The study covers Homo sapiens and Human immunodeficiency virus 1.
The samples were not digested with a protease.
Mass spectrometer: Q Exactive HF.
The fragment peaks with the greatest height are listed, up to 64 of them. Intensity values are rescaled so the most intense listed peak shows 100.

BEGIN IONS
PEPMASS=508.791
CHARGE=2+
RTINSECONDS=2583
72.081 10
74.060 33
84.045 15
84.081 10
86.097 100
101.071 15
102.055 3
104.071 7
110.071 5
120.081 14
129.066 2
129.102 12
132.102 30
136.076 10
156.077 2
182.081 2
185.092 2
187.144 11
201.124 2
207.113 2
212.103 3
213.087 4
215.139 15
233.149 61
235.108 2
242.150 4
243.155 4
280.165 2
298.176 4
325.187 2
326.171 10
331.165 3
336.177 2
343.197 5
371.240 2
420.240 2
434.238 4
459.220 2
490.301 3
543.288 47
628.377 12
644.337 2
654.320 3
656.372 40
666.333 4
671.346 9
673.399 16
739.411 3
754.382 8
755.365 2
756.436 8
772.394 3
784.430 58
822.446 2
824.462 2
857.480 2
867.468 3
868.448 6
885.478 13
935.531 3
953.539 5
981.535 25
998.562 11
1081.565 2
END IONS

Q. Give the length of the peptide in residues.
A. Its length is 9 residues.

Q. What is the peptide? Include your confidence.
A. ITRGDIQTL
Match confidence: near certain

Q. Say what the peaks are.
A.
y1: 132.102
y2: 233.149
b2: 215.139
b3: 371.240
b5: 543.288
b6: 656.372
b7: 784.430
b8: 885.478
y3-H2O: 343.197
b8-H2O: 867.468
b8-NH3: 868.448
b8-H2O^2+: 434.238
a2: 187.144
a6: 628.377
a7: 756.436
a8: 857.480
int IQ: 242.150
imm. T: 74.060
imm. Q-NH3: 84.045
imm. L/I: 86.097
imm. Q: 101.071

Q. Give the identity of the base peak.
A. The annotation at m/z 86.097 is imm. L/I, which stands for the immonium ion of leucine or isoleucine.

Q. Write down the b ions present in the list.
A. b2, b3, b5, b6, b7 and b8.

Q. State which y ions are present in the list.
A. y1 and y2.